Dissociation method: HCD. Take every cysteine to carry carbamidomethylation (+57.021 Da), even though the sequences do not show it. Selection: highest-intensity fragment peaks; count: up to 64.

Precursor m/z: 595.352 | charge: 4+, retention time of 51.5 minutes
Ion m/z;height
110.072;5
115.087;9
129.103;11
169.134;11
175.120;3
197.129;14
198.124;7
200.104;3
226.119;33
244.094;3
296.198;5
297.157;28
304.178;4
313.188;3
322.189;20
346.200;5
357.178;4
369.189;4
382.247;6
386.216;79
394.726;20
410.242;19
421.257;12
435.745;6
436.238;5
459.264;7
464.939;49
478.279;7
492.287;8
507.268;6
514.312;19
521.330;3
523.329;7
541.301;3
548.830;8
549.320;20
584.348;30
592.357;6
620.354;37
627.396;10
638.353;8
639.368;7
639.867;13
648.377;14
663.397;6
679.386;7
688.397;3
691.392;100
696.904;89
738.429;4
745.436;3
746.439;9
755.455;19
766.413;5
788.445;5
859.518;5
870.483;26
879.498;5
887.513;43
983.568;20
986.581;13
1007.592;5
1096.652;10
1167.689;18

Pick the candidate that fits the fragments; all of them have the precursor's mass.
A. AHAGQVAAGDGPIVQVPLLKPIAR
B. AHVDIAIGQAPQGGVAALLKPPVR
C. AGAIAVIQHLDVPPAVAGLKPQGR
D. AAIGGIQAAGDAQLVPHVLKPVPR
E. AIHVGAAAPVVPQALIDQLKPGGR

E, i.e. AIHVGAAAPVVPQALIDQLKPGGR.

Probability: 0.99
Marked peaks: 175.120 (y1+), 386.216 (y4+), 514.312 (y5+), 627.396 (y6+), 755.455 (y7+), 870.483 (y8+), 435.745 (y8++), 983.568 (y9+), 492.287 (y9++), 1096.652 (y10+), 548.830 (y10++), 1167.689 (y11+), 584.348 (y11++), 648.377 (y12++), 696.904 (y13++), 464.939 (y13+++), 746.439 (y14++), 322.189 (b3+), 421.257 (b4+), 478.279 (b5+), 549.320 (b6+), 620.354 (b7+), 691.392 (b8+), 346.200 (b8++), 788.445 (b9+), 394.726 (b9++), 887.513 (b10+), 986.581 (b11+), 369.189 (y4-NH3+), 738.429 (y7-NH3+), 639.368 (y12-H2O++), 639.867 (y12-NH3++), 688.397 (y13-NH3++), 304.178 (b3-H2O+), 592.357 (a7+), 663.397 (a8+), 859.518 (a10+), 169.134 (internal PV-CO), 197.129 (internal PV), 198.124 (internal PQ-CO), 200.104 (internal QA), 226.119 (internal PQ), 244.094 (internal DQ), 296.198 (internal PVV), 297.157 (internal PQA), 313.188 (internal QAL), 357.178 (internal IDQ), 410.242 (internal PQAL), 523.329 (internal PQALI), 638.353 (internal PQALID), 110.072 (immonium H)